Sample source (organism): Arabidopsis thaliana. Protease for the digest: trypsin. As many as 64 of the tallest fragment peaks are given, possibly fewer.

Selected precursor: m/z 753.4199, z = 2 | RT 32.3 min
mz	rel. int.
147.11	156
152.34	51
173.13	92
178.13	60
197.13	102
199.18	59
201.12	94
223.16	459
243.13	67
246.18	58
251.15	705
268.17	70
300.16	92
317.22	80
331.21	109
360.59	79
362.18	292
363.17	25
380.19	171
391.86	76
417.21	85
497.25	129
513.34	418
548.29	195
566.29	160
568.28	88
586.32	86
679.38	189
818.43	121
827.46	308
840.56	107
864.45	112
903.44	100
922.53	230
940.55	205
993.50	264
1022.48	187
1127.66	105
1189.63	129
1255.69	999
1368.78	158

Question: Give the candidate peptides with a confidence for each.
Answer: HLESVLANEPVAVK
Conf.: 0.99

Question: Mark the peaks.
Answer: 147.11: y(1), 197.13: int(PV), 223.16: a(2), 243.13: int(LE), 246.18: y(2), 251.15: b(2), 268.17: int(PVA), 317.22: y(3), 362.18: b(3)-H2O, 380.19: b(3), 497.25: b(9)++, 513.34: y(5), 548.29: b(5)-H2O, 566.29: b(5), 679.38: b(6), 827.46: y(8), 864.45: b(8), 922.53: y(9)-H2O, 940.55: y(9), 993.50: b(9), 1189.63: b(11), 1255.69: y(12), 1368.78: y(13)

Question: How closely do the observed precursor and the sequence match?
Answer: The error is +0.2 ppm relative to the theoretical m/z of 753.4197.

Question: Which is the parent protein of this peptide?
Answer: Probable alpha,alpha-trehalose-phosphate synthase [UDP-forming] 7 (TPS7, Q9LMI0), residues 724 to 737.

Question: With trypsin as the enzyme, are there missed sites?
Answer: No missed cleavages.